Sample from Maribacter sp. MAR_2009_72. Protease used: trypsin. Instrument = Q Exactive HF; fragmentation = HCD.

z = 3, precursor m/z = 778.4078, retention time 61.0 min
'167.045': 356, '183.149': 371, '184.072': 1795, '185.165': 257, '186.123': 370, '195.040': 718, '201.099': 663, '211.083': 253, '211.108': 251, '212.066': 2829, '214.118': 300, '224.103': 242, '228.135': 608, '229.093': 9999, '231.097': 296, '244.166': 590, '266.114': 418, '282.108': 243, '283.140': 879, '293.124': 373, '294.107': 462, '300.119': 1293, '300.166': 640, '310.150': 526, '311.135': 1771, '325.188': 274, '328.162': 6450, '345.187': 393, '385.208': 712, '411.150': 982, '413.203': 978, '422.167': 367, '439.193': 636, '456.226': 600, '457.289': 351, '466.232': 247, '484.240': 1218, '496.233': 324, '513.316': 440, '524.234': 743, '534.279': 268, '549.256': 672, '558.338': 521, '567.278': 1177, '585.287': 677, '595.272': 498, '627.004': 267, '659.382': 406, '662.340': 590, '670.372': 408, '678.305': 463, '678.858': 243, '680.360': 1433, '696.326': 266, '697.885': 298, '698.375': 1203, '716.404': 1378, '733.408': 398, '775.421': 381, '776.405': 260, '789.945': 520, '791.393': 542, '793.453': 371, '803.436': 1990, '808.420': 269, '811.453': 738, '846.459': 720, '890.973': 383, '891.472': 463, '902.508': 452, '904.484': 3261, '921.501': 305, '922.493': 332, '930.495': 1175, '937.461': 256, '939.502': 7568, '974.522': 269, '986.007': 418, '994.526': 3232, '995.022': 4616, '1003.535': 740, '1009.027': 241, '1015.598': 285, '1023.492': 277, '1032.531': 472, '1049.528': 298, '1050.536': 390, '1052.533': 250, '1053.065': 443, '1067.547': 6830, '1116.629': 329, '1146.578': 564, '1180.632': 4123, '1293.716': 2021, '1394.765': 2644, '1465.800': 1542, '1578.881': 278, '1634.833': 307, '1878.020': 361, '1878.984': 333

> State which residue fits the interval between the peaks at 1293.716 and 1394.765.
Difference 101.049, in line with threonine (T) (residue mass 101.048).

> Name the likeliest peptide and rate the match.
NNVQPSDLATLIYTSGTTGRPK (firm)

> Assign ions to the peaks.
244.166 y2, 457.289 y4, 558.338 y5, 659.382 y6, 716.404 y7, 803.436 y8, 904.484 y9, 1067.547 y10, 534.279 y10^2+, 1180.632 y11, 1293.716 y12, 1394.765 y13, 697.885 y13^2+, 1465.800 y14, 733.408 y14^2+, 1578.881 y15, 789.945 y15^2+, 890.973 y17^2+, 939.502 y18^2+, 1003.535 y19^2+, 1053.065 y20^2+, 229.093 b2, 328.162 b3, 1049.528 y10-H2O, 930.495 y18-H2O^2+, 994.526 y19-H2O^2+, 995.022 y19-NH3^2+, 211.083 b2-H2O, 212.066 b2-NH3, 310.150 b3-H2O, 311.135 b3-NH3, 439.193 b4-NH3, 201.099 a2, 300.166 a3, 186.123 int. NV-CO, 214.118 int. NV, 228.135 int. VQ, 282.108 int. PSD-H2O, 300.119 int. PSD, 325.188 int. VQP, 413.203 int. PSDL, 484.240 int. PSDLA, 585.287 int. PSDLAT, 891.472 y17^2+ 13C, 1050.536 y10-H2O 13C